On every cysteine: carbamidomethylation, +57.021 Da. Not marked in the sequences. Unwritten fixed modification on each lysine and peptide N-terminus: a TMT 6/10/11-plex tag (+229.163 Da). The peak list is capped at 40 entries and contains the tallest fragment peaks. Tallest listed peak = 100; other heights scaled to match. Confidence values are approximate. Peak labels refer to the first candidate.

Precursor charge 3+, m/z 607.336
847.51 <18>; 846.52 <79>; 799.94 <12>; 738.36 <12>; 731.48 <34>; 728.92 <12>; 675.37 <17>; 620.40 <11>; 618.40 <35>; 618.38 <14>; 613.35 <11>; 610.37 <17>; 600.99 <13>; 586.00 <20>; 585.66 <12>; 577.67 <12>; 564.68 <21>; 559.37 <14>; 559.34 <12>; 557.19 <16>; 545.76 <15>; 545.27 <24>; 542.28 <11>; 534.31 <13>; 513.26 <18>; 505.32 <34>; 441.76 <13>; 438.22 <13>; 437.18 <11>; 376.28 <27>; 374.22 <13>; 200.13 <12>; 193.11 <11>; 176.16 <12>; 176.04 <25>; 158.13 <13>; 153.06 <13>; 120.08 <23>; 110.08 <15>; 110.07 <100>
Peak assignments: imm H 110.07 | y1 376.28 | b5^2+ 438.22 | y2 505.32 | b7^2+ 545.27 | y3 618.40 | y4 731.48 | b4 738.36 | y5 846.52
Proposed peptide: M[Oxidation]LM[Oxidation]THVDLIEK
Assignment confidence: 99%
Mods: oxidation on M1 and oxidation on M3 | Formula: C74[13C]8H140N16[15N]2O23S2 | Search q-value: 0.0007 | From protein: DNA-directed RNA polymerases I, II, and III subunit RPABC5 (HaLaN_05219, A0A699YIR5) | Residues: 48-58 | Measured neutral mass: 1818.986 Da

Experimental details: Recorded for this sample: organism: Haematococcus pluvialis; material: extracellular vesicles from culture medium; treatment: high light (350 µmol/m2/s) and sodium acetate (45 mM) stress; extract: exosome protein extraction kit, tryptic peptides; method: TMT labelling, HPLC fractionation, LC-MS/MS. Digest: trypsin.